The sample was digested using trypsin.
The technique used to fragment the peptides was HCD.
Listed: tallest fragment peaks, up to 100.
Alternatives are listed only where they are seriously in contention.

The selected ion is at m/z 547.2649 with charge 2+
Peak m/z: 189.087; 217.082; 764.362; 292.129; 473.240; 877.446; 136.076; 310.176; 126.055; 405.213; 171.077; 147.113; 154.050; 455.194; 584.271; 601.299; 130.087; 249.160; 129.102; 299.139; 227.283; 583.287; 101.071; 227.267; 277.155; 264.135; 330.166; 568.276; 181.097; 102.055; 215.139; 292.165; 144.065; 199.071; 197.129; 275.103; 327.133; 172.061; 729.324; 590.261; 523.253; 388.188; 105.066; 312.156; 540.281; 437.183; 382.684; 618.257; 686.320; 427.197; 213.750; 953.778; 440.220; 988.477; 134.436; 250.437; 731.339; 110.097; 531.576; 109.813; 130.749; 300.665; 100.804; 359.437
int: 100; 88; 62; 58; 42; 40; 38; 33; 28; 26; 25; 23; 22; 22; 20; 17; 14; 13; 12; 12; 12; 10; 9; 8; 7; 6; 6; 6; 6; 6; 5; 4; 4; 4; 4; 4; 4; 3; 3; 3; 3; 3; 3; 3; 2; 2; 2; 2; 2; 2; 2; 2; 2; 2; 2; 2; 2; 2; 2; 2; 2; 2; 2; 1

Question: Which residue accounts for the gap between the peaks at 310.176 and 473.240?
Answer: Gap 163.064: tyrosine (Y), residue mass 163.063.

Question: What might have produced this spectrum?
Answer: SEIYQYYK - 99%

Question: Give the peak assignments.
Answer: imm. Q 101.071, imm. E 102.055, y1-H2O 129.102, y1-NH3 130.087, imm. Y 136.076, y1 147.113, a2 189.087, b2-H2O 199.071, b2 217.082, int(IY-CO) 249.160, int(YQ-CO) 264.135, int(IY) 277.155, int(YQ) 292.129, y2-H2O 292.165, int(YY-CO) 299.139, y2 310.176, b3-H2O 312.156, int(YY) 327.133, b3 330.166, y5^2 382.684, int(IYQ) 405.213, int(YQY) 455.194, y3 473.240, int(IYQY) 568.276, y4-H2O 583.287, y4-NH3 584.271, y4 601.299, int(YQYY) 618.257, y5 764.362, y6 877.446, y7-H2O 988.477

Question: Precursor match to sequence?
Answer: Using the theoretical m/z of 547.2637, one obtains an error of +2.3 ppm.

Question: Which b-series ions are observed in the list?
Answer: b2 and b3.

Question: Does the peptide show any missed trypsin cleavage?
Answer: No site was missed.

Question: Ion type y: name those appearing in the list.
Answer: y1, y2, y3, y4, y5 and y6.